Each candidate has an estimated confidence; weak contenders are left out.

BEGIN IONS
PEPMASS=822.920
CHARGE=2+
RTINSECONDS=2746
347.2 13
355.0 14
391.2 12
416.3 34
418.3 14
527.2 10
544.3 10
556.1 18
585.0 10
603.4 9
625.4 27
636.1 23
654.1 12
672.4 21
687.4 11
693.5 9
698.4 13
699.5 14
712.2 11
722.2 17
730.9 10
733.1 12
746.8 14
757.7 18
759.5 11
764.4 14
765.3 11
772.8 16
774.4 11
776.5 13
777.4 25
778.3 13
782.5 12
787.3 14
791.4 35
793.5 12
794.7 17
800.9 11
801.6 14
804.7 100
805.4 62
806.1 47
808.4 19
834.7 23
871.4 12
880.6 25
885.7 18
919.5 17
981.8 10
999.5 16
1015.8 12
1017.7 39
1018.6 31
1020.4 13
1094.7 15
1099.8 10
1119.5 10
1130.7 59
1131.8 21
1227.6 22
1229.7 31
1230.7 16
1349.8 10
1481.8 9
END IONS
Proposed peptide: TTNVVLHDTMDASLK
Chance of being right: 0.99
Theoretical neutral mass: 1643.8189 Da | Intensity explained: 28% | From protein: LPXTG-motif cell wall anchor domain-containing protein/fimbrial isopeptide formation D2 domain-containing protein (SAMN02745229_01516, A0A1M5YIL5) | Residues: 234-248 | Neutral mass: 1643.825 Da
Ions assigned:
347.2	y_3
418.3	y_4
1017.7	y_9
1130.7	y_10
1229.7	y_11
722.2	y_13++
416.3	b_4
1227.6	b_11
1094.7	b_10-H2O
1481.8	b_14-NH3
880.6	y_8 or b_8
1018.6	y_9 iso1
1131.8	y_10 iso1
1230.7	y_11 iso1

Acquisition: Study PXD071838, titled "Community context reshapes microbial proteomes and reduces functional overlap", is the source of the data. The digest was prepared with trypsin. Fragmentation: CID. Fragment tolerance: 0.5 m/z.